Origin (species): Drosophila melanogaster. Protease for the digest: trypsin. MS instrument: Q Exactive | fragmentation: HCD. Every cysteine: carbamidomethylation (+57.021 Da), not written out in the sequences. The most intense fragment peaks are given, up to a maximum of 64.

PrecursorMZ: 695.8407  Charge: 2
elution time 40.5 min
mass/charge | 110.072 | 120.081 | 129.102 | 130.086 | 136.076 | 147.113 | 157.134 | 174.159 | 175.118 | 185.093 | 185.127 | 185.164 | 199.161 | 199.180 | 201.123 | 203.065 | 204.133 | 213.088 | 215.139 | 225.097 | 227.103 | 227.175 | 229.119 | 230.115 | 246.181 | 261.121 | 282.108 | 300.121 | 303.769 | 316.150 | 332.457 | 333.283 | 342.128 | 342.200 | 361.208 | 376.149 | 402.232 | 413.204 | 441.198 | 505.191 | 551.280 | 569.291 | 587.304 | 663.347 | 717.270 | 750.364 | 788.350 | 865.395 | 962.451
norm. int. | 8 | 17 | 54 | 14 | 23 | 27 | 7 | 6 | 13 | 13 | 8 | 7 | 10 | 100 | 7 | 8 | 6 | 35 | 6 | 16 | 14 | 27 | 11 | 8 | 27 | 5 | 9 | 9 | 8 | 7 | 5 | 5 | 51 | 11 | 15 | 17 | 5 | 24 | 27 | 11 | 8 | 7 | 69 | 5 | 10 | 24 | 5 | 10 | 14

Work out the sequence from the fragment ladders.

The precursor is at m/z 695.8407, its charge is 2+, and its neutral mass is 1389.667 Da.

y ladder (C-terminus first), start = water + proton (19.018):
y1 147.113: +128.095 = K
y2 246.181: +99.068 = V
y3 361.208: +115.027 = D
y5 587.304: +226.096 = a gap that may be E + P (this step gives no order)
y6 750.364: +163.060 = Y
y7 865.395: +115.031 = D
y8 962.451: +97.056 = P
The last y ion falls 428.22 short of MH+, which corresponds to a gap, left open

Start at 1.007 (a proton) and follow the b series from the N-terminus:
b2 227.175: +226.168 = perhaps L/I + L/I
b3 342.200: +115.025 = D

The complement of y 962.451 lies 87.03 from b 342.200: S

Together the steps give <226.168>DSPDY<226.096>DVK, with each open stretch written as its mass.

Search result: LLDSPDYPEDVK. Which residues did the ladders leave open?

226.168 Da is LL, whose residues add up to 226.168.
226.096 Da is PE, whose residues add up to 226.095.
Its calculated mass is 1389.666 Da, and the precursor gives 1389.667.

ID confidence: 99%
Peak assignments:
* 199.180 = a2
* 587.304 = y5
* 129.102 = y1-H2O
* 342.128 = int(PED)
* 213.088 = int(PD)
* 246.181 = y2
* 227.175 = b2
* 147.113 = y1
* 441.198 = int(PEDV)
* 413.204 = int(LDSP)
* 750.364 = y6
* 136.076 = Y immonium
* 376.149 = int(PDY)
* 361.208 = y3
* 962.451 = y8
* 130.086 = y1-NH3
* 227.103 = int(PE)
* 185.093 = int(SP)
* 342.200 = b3
* 229.119 = int(LD)
* 505.191 = int(DYPE)
* 717.270 = int(PDYPED)
* 865.395 = y7
* 282.108 = int(DSP-H2O)
* 300.121 = int(DSP)
* 203.065 = int(DS)
* 316.150 = int(LDS)
* 569.291 = y5-H2O
* 201.123 = int(LD-CO)